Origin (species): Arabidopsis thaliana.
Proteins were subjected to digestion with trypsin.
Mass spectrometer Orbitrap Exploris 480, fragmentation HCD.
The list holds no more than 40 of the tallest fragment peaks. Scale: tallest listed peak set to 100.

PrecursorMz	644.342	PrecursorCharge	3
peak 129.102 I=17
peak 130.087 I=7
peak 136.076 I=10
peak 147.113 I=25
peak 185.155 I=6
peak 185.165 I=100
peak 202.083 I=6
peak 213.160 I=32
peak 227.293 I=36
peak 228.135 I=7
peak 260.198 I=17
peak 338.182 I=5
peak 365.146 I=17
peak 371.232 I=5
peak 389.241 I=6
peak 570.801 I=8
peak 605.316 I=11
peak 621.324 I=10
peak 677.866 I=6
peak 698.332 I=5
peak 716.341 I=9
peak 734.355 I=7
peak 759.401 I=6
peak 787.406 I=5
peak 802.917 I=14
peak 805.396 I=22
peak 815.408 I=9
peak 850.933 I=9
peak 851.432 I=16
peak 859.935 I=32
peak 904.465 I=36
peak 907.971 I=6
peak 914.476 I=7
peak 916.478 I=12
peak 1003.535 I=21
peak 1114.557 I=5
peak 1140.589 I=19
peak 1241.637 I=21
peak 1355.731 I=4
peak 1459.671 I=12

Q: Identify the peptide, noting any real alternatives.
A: VLNSYLTHVVAESEEIK, very high

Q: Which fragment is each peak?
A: 129.102 (y1-H2O) | 130.087 (y1-NH3) | 136.076 (Imm-Y) | 147.113 (y1) | 185.165 (a2) | 202.083 (int(NS)) | 213.160 (b2) | 228.135 (int(LN)) | 260.198 (y2) | 338.182 (int(THV)) | 365.146 (int(NSY)) | 371.232 (y3-H2O) | 389.241 (y3) | 570.801 (y10^2) | 605.316 (y5) | 621.324 (y11^2) | 677.866 (y12^2) | 734.355 (y6) | 759.401 (y13^2) | 802.917 (y14^2) | 805.396 (y7) | 850.933 (y15-H2O^2) | 851.432 (y15-H2O^2 13C) | 859.935 (y15^2) | 904.465 (y8) | 907.971 (y16-NH3^2) | 916.478 (y16^2) | 1003.535 (y9) | 1140.589 (y10) | 1241.637 (y11)

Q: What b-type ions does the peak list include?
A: b2.

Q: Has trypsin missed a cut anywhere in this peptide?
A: Count: 0.

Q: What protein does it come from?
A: AAA-ATPase At2g18193 (At2g18193, Q8GW96), residues 154 to 170.